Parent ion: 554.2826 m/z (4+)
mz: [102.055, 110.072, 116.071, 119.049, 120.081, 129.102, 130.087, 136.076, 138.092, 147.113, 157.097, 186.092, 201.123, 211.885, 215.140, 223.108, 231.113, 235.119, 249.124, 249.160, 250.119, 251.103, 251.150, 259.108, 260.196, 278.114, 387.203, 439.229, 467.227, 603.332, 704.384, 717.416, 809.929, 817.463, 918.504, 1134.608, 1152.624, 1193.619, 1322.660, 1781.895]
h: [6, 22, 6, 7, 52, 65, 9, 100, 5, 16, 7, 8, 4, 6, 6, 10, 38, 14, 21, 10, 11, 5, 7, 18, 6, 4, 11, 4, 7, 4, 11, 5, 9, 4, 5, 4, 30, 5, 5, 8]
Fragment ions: a1 = 102.06 | immonium H = 110.07 | immonium F = 120.08 | y1-H2O = 129.10 | y1-NH3 = 130.09 | immonium Y = 136.08 | y1 = 147.11 | internal GV = 157.10 | internal TL = 215.14 | internal YS-CO = 223.11 | internal HP = 235.12 | a2 = 249.12 | internal YS = 251.10 | internal LH = 251.15 | b2-H2O = 259.11 | y2 = 260.20 | internal FGVY = 467.23 | y5 = 603.33 | y6 = 704.38 | y14++ = 809.93 | y7 = 817.46 | y8 = 918.50 | y10-H2O = 1134.61 | y10 = 1152.62 | y15 = 1781.90
Putative peptide: EFGVYSELHPHTLTAEE[Methyl]IK
Reliability: 45%
Also possible: EFGVYSELHPHTLTAE[Methyl]EIK (45%)
Protein: GMP synthase [glutamine-hydrolyzing] (guaA, P29727)
Protein positions: 28-46
Measured neutral mass: 2213.101 Da

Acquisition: The sample was taken from Bacillus subtilis subsp. subtilis str. 168. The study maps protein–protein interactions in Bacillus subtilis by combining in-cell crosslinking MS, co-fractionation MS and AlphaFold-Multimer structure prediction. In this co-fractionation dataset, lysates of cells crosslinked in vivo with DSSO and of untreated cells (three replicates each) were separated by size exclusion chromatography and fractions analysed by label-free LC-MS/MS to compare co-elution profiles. Conditions of this sample: strain: 168. Cleaved with trypsin. The instrument in this experiment was Q Exactive.